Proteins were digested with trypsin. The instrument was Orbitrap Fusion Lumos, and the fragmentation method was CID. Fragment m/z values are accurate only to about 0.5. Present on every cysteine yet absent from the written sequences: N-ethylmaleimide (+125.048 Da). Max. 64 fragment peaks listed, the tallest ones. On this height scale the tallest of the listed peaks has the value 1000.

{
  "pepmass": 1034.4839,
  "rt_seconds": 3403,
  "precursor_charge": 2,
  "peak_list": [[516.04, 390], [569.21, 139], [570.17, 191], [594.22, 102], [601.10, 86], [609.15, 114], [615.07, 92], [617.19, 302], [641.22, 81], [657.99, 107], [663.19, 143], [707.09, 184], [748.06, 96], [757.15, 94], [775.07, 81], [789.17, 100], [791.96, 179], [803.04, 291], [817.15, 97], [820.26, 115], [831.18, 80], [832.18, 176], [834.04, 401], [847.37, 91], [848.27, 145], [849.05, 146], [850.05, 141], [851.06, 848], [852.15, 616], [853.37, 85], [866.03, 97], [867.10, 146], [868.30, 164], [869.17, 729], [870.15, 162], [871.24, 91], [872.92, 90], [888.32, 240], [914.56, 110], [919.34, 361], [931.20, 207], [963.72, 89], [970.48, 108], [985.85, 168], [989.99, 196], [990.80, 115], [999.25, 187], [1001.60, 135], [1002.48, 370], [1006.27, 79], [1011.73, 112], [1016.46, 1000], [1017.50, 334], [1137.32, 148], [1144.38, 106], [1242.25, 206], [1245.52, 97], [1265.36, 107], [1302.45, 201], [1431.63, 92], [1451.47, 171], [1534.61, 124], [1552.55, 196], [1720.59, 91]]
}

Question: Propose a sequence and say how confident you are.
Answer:
1. AFSISMEGTNVQGETPASNK (0.99)

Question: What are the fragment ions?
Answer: 516.04 (y(5)); 609.15 (a(6)); 617.19 (y(6)); 931.20 (y(9)); 1137.32 (b(11)); 1144.38 (y(11)); 1245.52 (y(12)); 1265.36 (b(12)); 1302.45 (y(13)); 1431.63 (y(14)); 1451.47 (b(14)); 1534.61 (b(15)-H2O); 1552.55 (b(15)); 1720.59 (b(17))

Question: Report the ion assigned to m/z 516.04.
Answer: mz=516.04; ion=y(5); description=the last 5 residues (PASNK), charge 1+